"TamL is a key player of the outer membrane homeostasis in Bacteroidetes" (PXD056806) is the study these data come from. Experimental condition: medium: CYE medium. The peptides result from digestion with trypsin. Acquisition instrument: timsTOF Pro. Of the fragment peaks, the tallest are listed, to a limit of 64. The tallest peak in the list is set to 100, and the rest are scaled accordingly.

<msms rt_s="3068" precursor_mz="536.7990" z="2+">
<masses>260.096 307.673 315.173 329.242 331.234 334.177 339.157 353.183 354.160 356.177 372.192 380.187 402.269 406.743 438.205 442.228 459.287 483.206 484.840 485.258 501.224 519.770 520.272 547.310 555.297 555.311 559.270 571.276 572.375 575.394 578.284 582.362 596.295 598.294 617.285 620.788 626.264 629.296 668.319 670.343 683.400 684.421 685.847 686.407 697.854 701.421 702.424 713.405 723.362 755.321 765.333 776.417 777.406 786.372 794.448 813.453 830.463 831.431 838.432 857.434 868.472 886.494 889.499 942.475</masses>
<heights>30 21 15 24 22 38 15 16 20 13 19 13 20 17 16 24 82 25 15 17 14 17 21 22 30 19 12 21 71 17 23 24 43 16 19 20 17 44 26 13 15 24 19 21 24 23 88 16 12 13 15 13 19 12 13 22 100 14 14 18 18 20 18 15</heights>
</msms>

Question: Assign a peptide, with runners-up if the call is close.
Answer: ELEEIGALAK
Match probability: 0.99
Other candidates: none close

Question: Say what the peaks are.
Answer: 331.234 y(3) | 402.269 y(4) | 459.287 y(5) | 572.375 y(6) | 701.421 y(7) | 830.463 y(8) | 501.224 b(4) | 683.400 y(7)-H2O | 354.160 b(3)-H2O | 483.206 b(4)-H2O | 596.295 b(5)-H2O | 485.258 LEEI internal